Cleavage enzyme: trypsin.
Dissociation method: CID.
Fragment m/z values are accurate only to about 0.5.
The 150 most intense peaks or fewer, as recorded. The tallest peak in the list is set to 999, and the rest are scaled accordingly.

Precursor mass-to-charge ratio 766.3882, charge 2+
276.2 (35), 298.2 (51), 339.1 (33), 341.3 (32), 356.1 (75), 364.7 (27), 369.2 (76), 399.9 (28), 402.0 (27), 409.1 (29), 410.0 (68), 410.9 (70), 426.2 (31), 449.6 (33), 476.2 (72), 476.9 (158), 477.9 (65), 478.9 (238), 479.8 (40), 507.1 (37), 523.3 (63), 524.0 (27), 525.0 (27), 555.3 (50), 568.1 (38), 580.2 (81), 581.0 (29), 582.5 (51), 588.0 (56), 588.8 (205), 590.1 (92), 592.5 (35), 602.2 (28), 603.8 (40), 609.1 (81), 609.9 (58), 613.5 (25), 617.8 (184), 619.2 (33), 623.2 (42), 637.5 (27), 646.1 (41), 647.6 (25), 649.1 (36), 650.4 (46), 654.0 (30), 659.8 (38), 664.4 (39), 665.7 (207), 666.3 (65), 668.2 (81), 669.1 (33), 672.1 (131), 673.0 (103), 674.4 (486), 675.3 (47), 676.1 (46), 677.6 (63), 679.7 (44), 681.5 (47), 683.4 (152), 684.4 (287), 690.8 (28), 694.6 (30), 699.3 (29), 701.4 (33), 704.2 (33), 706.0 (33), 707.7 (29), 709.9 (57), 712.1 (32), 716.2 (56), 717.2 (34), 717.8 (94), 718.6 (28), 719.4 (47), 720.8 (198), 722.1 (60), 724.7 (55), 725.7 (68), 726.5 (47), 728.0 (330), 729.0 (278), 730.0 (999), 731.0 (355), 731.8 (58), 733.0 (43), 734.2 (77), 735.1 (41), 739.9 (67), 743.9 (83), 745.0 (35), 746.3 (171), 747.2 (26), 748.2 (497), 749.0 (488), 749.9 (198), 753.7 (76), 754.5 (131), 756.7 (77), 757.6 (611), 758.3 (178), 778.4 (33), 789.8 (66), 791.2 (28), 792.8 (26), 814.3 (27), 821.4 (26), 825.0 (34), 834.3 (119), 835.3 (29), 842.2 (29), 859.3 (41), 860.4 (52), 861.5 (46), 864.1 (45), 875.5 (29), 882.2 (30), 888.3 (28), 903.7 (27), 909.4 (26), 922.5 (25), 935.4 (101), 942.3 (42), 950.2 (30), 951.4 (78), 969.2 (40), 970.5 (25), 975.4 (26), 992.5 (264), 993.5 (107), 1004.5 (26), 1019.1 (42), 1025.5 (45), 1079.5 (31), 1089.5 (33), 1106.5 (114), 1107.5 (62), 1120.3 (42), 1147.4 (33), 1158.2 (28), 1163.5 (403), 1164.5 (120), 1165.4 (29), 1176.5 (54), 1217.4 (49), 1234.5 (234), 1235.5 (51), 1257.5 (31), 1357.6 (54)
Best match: LAIAGNGTDENSLTR
Estimated confidence: 0.99
Calculated mass: 1530.7638 Da
Share of listed intensity explained: 27%
Cleavages seen: 12 of 14
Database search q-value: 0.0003
Observed mass: 1530.762 Da
Stretches of unproven order: L1-A2, S12-L13
Annotated peaks:
276.2	y2
298.2	b3
341.3	a4
369.2	b4
426.2	b5
476.2	y4
523.3	b6-NH3
580.2	b7-NH3
581.0	b7-NH3+i
590.1	y5
617.8	y12(2+)
674.4	y13(2+)
719.4	y6
757.6	p-H2O(2+)
834.3	y7
835.3	y7+i
935.4	y8
992.5	y9
993.5	y9+i
1106.5	y10
1107.5	y10+i
1163.5	y11
1164.5	y11+i
1234.5	y12
1235.5	y12+i
1357.6	b14